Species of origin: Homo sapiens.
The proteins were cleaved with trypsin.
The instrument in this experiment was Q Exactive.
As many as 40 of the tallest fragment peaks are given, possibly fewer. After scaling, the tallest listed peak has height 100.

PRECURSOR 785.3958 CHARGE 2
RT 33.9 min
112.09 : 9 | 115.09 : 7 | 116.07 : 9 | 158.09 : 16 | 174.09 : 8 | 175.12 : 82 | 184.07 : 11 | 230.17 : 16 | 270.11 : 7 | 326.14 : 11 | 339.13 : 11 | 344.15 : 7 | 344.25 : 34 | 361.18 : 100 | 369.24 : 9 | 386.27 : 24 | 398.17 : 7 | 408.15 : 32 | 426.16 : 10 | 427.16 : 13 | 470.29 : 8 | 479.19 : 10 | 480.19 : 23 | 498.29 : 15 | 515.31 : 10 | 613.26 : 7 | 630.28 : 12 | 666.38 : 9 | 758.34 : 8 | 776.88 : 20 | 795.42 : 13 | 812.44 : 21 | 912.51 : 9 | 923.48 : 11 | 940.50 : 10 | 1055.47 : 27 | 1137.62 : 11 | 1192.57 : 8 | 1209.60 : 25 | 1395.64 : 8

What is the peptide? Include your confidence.
(tmt)-REPAEQPGDGER
Posterior probability: 99%

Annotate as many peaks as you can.
112.09 R-NH3 immonium, 158.09 y1-NH3, 175.12 y1, 230.17 intact tag, 270.11 internal PGD, 344.15 y3-NH3, 361.18 y3, 386.27 b1, 398.17 internal QPGD, 498.29 b2-NH3, 515.31 b2, 613.26 y6-NH3, 630.28 y6, 666.38 b4-NH3, 758.34 y7, 776.88 parent-NH3^2+, 795.42 b5-NH3, 812.44 b5, 912.51 a6, 923.48 b6-NH3, 940.50 b6, 1055.47 y10, 1192.57 b9-NH3, 1209.60 b9

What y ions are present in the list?
y1, y3, y6, y7 and y10.